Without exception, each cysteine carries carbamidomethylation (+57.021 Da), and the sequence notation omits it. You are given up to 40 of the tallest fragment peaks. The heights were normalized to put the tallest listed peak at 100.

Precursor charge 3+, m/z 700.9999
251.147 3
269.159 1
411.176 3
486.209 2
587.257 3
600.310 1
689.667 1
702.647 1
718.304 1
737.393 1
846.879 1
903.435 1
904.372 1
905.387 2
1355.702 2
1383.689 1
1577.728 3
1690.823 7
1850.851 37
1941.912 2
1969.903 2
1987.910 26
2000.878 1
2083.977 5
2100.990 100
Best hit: LHCLGRPLSYWMTGCHL 0.99
PTMs: only the fixed ones | Intensity explained: 92% | Bonds covered: 11 of 16 | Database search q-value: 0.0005 | Protein: Lysozyme-like protein 6 (Lyzl6, Q9DA11) | Residues: 131-147 | Organism: Mus musculus | Cleavage: one end was not made by the enzyme
Peaks accounted for: 251.147 -> b2, 269.159 -> y2, 411.176 -> b3, 486.209 -> y4, 587.257 -> y5, 718.304 -> y6, 737.393 -> b6, 904.372 -> y7, 1355.702 -> a11, 1383.689 -> b11, 1577.728 -> y13, 1690.823 -> y14, 1850.851 -> y15, 1969.903 -> b16, 1987.910 -> y16, 2100.990 -> prec

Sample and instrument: Derived from Mus musculus. Experimental condition: material: sperm from caudal epididymis; time: 8 weeks old; multiplexed genotypes: Tmem232 knockout and wild type. Enzyme used for proteolysis: trypsin. The instrument in this experiment was timsTOF Pro. Note that fragments of known charge are reported as if singly charged.